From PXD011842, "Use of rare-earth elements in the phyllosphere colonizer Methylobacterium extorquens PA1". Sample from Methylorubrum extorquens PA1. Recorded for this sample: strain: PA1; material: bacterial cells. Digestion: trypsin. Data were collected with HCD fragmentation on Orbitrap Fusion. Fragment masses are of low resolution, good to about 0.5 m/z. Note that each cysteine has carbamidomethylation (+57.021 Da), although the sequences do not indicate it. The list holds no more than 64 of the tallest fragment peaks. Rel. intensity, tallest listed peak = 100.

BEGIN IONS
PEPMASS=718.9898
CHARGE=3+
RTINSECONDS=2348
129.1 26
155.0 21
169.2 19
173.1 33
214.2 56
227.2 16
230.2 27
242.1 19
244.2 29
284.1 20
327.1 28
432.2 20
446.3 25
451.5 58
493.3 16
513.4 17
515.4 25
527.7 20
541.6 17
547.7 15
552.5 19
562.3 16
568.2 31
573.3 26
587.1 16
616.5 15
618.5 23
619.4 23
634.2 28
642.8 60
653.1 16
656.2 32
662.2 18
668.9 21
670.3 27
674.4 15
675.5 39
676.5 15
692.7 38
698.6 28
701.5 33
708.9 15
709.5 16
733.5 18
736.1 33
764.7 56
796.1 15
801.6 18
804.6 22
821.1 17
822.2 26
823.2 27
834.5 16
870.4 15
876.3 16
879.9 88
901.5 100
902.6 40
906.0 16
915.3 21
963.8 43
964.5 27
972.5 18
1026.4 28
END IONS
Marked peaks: y4 at 446.3; y6 at 618.5; y7 at 733.5; y8 at 804.6; y9 at 901.5; y9++ at 451.5; y10 at 972.5; y14++ at 692.7; y15++ at 736.1; y16++ at 764.7; y17++ at 822.2; y18++ at 879.9; y19++ at 915.3; y20++ at 963.8; y20+++ at 642.8; b2 at 173.1; b3 at 230.2; b4 at 327.1; b6 at 513.4; b2-H2O at 155.0; y9 isotope at 902.6
Candidate peptides:
  [Formyl]-SGGPADDGSGPEKAPADGDLSAR - 90%
Calculated monoisotopic mass: 2153.9461 Da; Bond coverage: 14 of 22; Observed mass: 2153.948 Da; Residues whose order the peaks leave open: S1-G2, G10-K13, G18-D19, L20-R23